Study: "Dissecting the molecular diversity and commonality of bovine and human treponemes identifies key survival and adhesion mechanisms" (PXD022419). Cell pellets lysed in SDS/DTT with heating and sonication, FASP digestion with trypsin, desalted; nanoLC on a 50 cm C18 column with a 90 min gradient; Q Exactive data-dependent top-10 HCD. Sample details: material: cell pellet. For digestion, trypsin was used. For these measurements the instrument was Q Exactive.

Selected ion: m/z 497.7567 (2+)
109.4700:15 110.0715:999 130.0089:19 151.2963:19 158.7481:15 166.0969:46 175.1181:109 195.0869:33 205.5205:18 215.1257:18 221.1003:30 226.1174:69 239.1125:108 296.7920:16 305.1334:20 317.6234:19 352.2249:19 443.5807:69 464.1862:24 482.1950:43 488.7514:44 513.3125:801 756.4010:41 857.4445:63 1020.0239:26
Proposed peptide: HTQDPQLR
Probability correct: 99%
Other possibilities: none
Modified residues: none
Elemental formula: C41H67N15O14
Error: -0.3 ppm
Explained intensity: 87%
Cleavages seen: 4 of 7
Source protein: FliA/WhiG family RNA polymerase sigma factor (HMPREF9195_00323, A0AA87NTE3)
Residues: 20-27
Neutral mass: 993.499 Da
Residues the ladder does not order: Q3-D4, P5-L7
Identified fragments:
110.0715,imm. H
175.1181,y1
221.1003,b2-H2O
226.1174,PQ internal
239.1125,b2
464.1862,b4-H2O
482.1950,b4
488.7514,parent-H2O++
513.3125,y4
756.4010,y6
857.4445,y7